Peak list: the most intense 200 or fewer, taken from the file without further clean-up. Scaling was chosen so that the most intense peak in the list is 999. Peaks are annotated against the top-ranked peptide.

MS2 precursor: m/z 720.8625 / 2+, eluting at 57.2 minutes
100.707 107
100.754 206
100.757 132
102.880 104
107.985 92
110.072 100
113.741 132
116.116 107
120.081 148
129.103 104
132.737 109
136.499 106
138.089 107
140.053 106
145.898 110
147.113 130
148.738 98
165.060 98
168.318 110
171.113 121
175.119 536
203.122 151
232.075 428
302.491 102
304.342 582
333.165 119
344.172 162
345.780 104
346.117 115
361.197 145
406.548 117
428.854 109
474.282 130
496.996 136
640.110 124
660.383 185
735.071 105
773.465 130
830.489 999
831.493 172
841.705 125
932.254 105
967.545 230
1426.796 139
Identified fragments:
110.072: immonium H
171.113: internal GI
175.119: y1
232.075: b2
344.172: y2-NH3
346.117: b3
361.197: y2
474.282: y3
660.383: y5
773.465: y6
830.489: y7
831.493: y7 isotope
967.545: y8
Leading candidate: AC(cam)NQHGISVIWR, confident
Molecular formula: C62H97N21O17S
Precursor mass error: +0.9 ppm
Explained intensity: 46%
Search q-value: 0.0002
Measured neutral mass: 1439.710 Da

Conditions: Digestion enzyme: trypsin. MS/MS acquired on Q Exactive.